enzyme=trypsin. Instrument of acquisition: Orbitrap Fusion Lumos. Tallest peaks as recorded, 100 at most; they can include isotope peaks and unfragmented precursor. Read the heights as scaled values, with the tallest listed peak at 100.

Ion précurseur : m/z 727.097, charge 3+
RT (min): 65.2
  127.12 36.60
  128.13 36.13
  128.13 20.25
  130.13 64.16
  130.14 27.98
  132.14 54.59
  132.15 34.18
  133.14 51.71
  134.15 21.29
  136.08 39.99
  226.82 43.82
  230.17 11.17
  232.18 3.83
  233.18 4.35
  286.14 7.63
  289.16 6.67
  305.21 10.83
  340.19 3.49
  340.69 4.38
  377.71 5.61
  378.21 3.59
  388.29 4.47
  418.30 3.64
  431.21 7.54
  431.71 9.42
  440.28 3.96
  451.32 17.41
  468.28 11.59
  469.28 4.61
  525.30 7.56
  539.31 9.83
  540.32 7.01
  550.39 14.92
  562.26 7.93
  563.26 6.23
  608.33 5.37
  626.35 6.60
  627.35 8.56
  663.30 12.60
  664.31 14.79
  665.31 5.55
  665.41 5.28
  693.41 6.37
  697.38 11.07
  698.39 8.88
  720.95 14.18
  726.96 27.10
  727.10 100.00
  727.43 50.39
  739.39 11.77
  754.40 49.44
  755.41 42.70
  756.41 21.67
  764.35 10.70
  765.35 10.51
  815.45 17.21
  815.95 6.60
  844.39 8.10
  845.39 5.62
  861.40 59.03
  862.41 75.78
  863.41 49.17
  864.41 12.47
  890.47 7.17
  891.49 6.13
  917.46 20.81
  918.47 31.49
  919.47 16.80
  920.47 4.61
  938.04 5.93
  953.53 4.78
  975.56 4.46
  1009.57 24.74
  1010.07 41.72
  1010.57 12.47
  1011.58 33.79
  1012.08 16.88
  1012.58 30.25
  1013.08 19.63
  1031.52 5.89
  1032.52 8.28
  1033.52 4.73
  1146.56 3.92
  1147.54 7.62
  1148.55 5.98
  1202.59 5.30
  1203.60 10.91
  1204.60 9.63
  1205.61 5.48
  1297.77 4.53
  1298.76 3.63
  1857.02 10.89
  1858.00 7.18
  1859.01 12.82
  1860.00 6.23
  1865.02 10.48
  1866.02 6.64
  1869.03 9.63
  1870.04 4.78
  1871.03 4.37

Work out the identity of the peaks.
{"127.12": "tag reporter", "128.13": "tag reporter", "128.13": "tag reporter", "130.13": "tag reporter", "130.14": "tag reporter", "132.14": "tag reporter", "132.15": "tag reporter", "133.14": "tag reporter", "134.15": "tag reporter", "136.08": "Y immonium", "305.21": "cleaved tag", "451.32": "y1", "525.30": "b2", "550.39": "y2", "665.41": "y3", "693.41": "b7^2", "720.95": "y7^2", "727.10": "p^3", "727.43": "p^3+i", "739.39": "b4", "815.45": "b9^2", "815.95": "b9^2+i", "953.53": "b6"}

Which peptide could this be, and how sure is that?
1. (tmtpro)-GYVDTLK(tmtpro)EDVK(tmtpro), probability 99%

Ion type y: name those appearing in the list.
y1, y2, y3 and y7.

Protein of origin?
histidine kinase (phoR, Q6MP47), residues 273 to 283.